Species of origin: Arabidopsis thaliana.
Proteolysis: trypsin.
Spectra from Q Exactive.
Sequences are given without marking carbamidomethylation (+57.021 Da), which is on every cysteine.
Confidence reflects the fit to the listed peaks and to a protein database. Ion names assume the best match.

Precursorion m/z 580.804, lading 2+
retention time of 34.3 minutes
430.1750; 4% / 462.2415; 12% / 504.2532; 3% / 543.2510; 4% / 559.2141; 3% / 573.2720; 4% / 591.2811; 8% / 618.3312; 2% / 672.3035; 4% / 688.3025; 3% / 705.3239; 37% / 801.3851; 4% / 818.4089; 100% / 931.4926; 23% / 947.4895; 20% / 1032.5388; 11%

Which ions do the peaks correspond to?
y3+ +WEK 462.2415 | y4+ +E 591.2811 | y5+ +N 705.3239 | y6+ +L 818.4089 | y7+ +I 931.4926 | y8+ +T 1032.5388 | y4-H2O+ 573.2720 | y5-NH3+ 688.3025 | y6-NH3+ 801.3851 | internal-NEW 430.1750 | internal-NEWE 559.2141

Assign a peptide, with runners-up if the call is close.
  GATILNEWEK | secure, 99%

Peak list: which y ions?
y3, y4, y5, y6, y7 and y8.

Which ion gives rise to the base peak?
m/z 818.4089: y6+, the last 6 residues (LNEWEK), charge 1+.

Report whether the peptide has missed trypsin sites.
No, none.

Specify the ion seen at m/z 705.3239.
mz=705.3239; ion=y5+; description=the last 5 residues (NEWEK), charge 1+